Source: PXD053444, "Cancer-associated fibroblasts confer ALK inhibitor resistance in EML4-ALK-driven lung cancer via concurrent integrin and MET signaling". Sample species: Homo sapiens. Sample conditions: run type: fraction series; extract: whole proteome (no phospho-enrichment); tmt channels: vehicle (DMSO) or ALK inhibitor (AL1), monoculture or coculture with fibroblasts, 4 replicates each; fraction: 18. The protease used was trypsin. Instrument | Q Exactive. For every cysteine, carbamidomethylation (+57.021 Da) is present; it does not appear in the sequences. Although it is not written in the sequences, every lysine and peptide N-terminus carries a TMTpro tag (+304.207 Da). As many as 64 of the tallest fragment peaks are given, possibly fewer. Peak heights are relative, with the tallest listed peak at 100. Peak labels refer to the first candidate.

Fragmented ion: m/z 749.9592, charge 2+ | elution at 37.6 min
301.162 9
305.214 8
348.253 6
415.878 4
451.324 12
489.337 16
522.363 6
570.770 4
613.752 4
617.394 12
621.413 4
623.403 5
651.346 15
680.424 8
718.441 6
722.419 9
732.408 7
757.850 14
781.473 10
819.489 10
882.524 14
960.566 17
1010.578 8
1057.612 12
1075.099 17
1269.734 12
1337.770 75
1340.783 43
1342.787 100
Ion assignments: tag ion = 305.21 | a1 = 348.25 | y1 = 451.32 | b2 = 489.34 | y2 = 522.36 | b3 = 617.39 | y3 = 623.40 | y4 = 680.42 | b4 = 718.44 | y5 = 781.47 | b5 = 819.49 | y6 = 882.52 | y7 = 1010.58
ID: ALQTTGTAK, 0.99
Modified residues: only the fixed ones; Calculated mass: 1497.9012 Da; Precursor error: +1.8 ppm; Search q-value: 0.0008; From protein: Nuclear pore complex protein Nup98-Nup96 (NUP98, P52948); Residues: 564-572; Precursor neutral mass: 1497.904 Da; Order not fixed by the main ion series: A1-L2